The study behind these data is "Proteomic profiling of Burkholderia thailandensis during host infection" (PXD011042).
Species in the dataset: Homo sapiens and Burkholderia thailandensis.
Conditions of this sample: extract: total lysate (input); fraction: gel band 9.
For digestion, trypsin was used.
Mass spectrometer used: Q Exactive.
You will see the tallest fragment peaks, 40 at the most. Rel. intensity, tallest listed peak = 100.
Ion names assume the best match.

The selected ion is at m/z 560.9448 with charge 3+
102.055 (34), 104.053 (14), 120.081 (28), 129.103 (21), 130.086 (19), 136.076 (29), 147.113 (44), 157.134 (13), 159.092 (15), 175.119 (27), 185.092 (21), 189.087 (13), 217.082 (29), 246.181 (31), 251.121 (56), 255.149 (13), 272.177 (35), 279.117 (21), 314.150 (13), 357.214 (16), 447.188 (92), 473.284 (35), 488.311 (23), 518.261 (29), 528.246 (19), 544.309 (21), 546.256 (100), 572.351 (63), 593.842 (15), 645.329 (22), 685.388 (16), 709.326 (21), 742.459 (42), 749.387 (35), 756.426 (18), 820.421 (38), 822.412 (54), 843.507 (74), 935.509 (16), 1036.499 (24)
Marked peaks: 102.06 immonium E; 104.05 immonium M; 120.08 immonium F; 129.10 y_1-H2O; 130.09 y_1-NH3; 147.11 y_1; 185.09 b_2; 189.09 internal-SE-CO; 217.08 internal-SE; 246.18 y_2; 314.15 b_3-H2O; 357.21 y_3-H2O; 447.19 b_4; 488.31 y_4; 518.26 a_5; 528.25 b_5-H2O; 546.26 b_5; 645.33 b_6; 685.39 y_6-CH4SO; 749.39 y_6; 756.43 y_7-CH4SO; 820.42 y_7; 1036.50 y_9
Ranked matches:
1. PSFDVVSEANM[Oxidation]IEVK | confident
Mass error: +2.9 ppm | Cleavages seen: 9 of 14 | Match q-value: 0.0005 | Species: Burkholderia thailandensis | Residues whose order the peaks leave open: P1-S2, F3-D4, S7-E8, N10-M11, I12-E13